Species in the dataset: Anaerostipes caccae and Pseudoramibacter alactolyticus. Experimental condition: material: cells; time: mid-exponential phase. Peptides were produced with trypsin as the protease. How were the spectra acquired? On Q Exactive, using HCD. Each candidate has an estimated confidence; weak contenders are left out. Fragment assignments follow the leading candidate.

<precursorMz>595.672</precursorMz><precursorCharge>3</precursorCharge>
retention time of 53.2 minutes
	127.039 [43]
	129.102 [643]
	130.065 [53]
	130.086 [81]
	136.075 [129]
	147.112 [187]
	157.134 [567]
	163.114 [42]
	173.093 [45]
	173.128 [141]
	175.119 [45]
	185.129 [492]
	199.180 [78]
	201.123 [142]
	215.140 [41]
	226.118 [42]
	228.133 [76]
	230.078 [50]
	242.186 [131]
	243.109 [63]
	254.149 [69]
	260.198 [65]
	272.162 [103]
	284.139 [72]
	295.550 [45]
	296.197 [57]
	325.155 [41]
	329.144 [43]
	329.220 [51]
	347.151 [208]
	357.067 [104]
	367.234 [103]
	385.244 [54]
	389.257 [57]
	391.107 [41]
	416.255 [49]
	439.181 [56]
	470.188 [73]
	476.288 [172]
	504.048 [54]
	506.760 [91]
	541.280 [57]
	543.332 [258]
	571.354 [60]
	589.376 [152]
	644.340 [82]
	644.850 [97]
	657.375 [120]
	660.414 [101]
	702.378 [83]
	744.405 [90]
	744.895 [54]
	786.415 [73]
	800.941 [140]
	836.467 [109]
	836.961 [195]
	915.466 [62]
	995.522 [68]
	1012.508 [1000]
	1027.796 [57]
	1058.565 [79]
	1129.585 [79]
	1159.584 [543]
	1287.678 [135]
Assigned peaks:
ion	m/z
y(1)-H2O+	129.102
y(1)-NH3+	130.086
y(1)+	147.112
a(2)+	157.134
int. LS-CO	173.128
b(2)+	185.129
int. LS	201.123
y(2)-H2O+	242.186
int. ALS-H2O	254.149
y(2)+	260.198
int. ALS	272.162
int. PW	284.139
int. SLK	329.220
b(4)-H2O+	367.234
b(4)+	385.244
int. LKF	389.257
int. PEEN	470.188
int. SLKF	476.288
y(8)++	506.760
y(4)+	543.332
y(10)++	644.340
y(5)+	657.375
y(12)++	744.405
y(6)+	786.415
y(13)++	800.941
y(14)++	836.467
y(7)+	915.466
y(8)+	1012.508
y(9)+	1159.584
y(10)+	1287.678
Shortlist: {"IALSLKFPEENPWLK": "99%"}
Elemental formula: C86H133N19O22; Calculated mass: 1783.9873 Da; Share of listed intensity explained: 70%; Backbone bonds with an ion: 13 of 14; Taxon: Anaerostipes caccae; Residues whose order the peaks leave open: P12-W13